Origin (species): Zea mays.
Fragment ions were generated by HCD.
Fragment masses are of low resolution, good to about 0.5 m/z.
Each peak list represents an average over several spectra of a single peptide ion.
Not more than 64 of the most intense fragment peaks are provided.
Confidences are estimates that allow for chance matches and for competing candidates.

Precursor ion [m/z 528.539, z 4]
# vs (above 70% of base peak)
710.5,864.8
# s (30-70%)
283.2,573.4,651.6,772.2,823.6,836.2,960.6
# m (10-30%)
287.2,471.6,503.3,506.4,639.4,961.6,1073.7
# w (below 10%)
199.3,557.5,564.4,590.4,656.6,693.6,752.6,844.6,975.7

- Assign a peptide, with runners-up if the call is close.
  SAQPGGALQDILHLHDVLAR
Conf.: 99%

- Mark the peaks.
  y6+ 710.5
y16++ 864.8
y7+ 823.6
y11++ 651.6
y8+ 960.6
y13++ 772.2
y5+ 573.4
y15++ 836.2
y9+ 1073.7
y8+ isotope 961.6
y12-H2O+++ or y12-NH3+++ 471.6
b3+ 287.2

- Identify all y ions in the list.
  y5, y6, y7, y8, y9, y11, y13, y15 and y16.